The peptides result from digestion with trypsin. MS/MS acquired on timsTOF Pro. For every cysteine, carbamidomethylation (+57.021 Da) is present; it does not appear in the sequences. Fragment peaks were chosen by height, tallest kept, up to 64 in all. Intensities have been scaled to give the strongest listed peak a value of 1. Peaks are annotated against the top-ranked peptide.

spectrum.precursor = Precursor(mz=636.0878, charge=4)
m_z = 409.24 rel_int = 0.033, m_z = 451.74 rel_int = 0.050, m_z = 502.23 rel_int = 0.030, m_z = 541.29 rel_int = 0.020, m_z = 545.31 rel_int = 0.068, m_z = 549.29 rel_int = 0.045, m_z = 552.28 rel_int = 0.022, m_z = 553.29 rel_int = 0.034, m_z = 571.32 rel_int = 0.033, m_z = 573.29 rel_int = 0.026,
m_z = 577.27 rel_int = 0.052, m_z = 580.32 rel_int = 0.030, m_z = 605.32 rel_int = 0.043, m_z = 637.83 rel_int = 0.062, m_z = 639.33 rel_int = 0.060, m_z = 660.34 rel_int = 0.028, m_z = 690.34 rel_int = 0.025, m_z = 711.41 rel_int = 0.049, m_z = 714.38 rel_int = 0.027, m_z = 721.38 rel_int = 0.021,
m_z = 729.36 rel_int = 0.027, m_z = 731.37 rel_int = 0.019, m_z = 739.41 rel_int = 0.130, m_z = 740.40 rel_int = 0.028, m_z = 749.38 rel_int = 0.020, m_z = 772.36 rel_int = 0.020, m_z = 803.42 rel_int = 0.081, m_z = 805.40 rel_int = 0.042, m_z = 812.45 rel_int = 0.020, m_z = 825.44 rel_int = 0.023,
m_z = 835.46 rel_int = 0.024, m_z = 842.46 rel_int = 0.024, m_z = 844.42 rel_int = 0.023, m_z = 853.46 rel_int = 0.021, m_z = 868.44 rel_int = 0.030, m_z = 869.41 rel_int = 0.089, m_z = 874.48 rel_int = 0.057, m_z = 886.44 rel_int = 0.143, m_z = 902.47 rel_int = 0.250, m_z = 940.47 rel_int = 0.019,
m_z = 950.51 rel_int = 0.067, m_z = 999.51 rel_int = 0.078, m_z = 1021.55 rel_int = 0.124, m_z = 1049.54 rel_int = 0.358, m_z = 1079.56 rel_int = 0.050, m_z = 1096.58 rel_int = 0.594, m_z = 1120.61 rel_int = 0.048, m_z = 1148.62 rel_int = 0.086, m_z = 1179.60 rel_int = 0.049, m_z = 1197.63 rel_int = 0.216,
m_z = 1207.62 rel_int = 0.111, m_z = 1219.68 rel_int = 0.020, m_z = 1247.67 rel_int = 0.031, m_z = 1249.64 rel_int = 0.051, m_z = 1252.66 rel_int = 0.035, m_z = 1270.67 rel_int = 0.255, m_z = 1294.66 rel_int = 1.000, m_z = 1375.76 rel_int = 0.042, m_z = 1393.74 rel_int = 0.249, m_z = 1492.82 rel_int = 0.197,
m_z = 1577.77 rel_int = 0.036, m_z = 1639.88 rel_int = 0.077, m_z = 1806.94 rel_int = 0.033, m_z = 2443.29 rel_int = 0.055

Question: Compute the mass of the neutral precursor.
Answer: Using (m/z − 1.00728) × 4, the mass is 2540.322 Da.

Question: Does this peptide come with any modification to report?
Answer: No, none to report.

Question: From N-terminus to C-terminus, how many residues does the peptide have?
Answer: Number of residues: 22.

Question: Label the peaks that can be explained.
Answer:
545.31: y_4
660.34: y_5
886.44: y_7
999.51: y_8
1096.58: y_9
1197.63: y_10
1294.66: y_11
1393.74: y_12
1492.82: y_13
1639.88: y_14
1120.61: y_19^2+
571.32: b_5
739.41: b_7
902.47: b_8
451.74: b_8^2+
1049.54: b_9
1148.62: b_10
1247.67: b_11
772.36: y_6-NH3
868.44: y_7-H2O
869.41: y_7-NH3
1079.56: y_9-NH3
1179.60: y_10-H2O
639.33: y_11-NH3^2+
1375.76: y_12-H2O
714.38: b_13-H2O^2+
711.41: a_7
874.48: a_8
1219.68: a_11
409.24: internal PTPL

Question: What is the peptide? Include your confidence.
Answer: VSDRLPAYFVVPTPLPEDDVRR
Conf.: 0.99
Lower-ranked matches: none

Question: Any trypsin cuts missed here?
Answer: 2 left uncut: after R4 and R21.

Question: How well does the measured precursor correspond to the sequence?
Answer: The theoretical m/z is 636.0920, which gives an error of -6.5 ppm.

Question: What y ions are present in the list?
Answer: y4, y5, y7, y8, y9, y10, y11, y12, y13, y14 and y19.